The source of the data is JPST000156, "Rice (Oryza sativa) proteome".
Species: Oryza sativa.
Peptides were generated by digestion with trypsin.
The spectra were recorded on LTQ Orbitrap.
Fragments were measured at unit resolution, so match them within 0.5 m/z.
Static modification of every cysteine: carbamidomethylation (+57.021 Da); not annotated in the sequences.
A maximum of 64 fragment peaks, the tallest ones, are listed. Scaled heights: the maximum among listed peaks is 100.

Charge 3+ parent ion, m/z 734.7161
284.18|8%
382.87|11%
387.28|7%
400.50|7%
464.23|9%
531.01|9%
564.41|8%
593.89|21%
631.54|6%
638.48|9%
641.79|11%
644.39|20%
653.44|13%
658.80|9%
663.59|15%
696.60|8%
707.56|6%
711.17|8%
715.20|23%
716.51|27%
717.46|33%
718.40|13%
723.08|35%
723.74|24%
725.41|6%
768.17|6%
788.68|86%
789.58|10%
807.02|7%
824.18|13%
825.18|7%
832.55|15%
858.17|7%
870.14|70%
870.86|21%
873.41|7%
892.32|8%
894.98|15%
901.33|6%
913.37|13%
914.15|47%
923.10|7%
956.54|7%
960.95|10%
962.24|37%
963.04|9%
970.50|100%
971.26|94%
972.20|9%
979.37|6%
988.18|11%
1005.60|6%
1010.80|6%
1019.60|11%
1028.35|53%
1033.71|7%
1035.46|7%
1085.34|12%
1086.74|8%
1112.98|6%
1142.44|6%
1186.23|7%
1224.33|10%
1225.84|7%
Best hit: FDNSYFLELLKGESEGLLK (very high, 99%)
PTMs: none
Elemental formula: C102H156N22O32
Precursor mass error: +0.4 ppm
Bond coverage: 8 of 18
Order not fixed by the main ion series: F1-D2, L9-K11, G12-K19
Matched peaks:
832.55  y8
593.89  y11(2+) +LLK
658.80  y12(2+) +E
715.20  y13(2+) +L
788.68  y14(2+) +F
870.14  y15(2+) +Y
913.37  y16(2+) +S
970.50  y17(2+) +N
464.23  b4
1028.35  y18(2+) or b18(2+)